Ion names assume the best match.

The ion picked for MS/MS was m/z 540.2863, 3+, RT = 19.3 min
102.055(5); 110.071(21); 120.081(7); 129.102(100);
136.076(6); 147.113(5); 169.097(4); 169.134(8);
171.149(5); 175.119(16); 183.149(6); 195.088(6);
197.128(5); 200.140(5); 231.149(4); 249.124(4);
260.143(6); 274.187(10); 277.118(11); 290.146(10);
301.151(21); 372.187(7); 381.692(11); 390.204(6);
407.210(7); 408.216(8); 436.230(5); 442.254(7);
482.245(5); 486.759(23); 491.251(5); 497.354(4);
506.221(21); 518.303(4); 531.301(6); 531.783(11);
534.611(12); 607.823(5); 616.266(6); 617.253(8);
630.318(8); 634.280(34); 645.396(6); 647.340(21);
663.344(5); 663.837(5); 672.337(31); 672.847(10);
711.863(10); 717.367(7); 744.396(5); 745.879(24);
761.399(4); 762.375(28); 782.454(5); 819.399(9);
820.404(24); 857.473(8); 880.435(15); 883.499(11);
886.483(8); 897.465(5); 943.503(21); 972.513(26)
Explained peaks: 175.119 is y(1)+ +R | 290.146 is y(2)+ +D | 506.221 is y(4)+ +SE | 634.280 is y(5)+ +Q | 762.375 is y(6)+ +K | 381.692 is y(6)++ | 972.513 is y(8)+ +PI | 486.759 is y(8)++ | 607.823 is y(10)++ +LE | 745.879 is y(12)++ +FE | 518.303 is b(4)+ | 647.340 is b(5)+ +E | 744.396 is b(6)+ +P | 857.473 is b(7)+ +I | 616.266 is y(5)-H2O+ | 617.253 is y(5)-NH3+ | 663.344 is y(11)-H2O++ | 663.837 is y(11)-NH3++ | 630.318 is b(5)-NH3+ | 534.611 is parent-NH3+++ | 249.124 is FE-CO internal | 277.118 is FE internal | 390.204 is FEL internal | 102.055 is E immonium | 120.081 is F immonium
Peptide: KFELEPIKQSEDR (confidence 99%)
Precursor error: +0.5 ppm; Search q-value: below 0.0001; Protein's organism: Akkermansia muciniphila; Precursor neutral mass: 1617.837 Da; Residues the ladder does not order: F2-E3, S10-E11

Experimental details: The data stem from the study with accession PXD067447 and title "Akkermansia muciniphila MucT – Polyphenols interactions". Taxonomy: Akkermansia muciniphila ATCC BAA-835. Conditions of this sample: strain: MucT (ATCC BAA-835); material: cells; medium: basal medium; treatment: vehicle control; time: 21 h. Enzymatic digestion was performed using trypsin. Instrument: Orbitrap Exploris 480, HCD.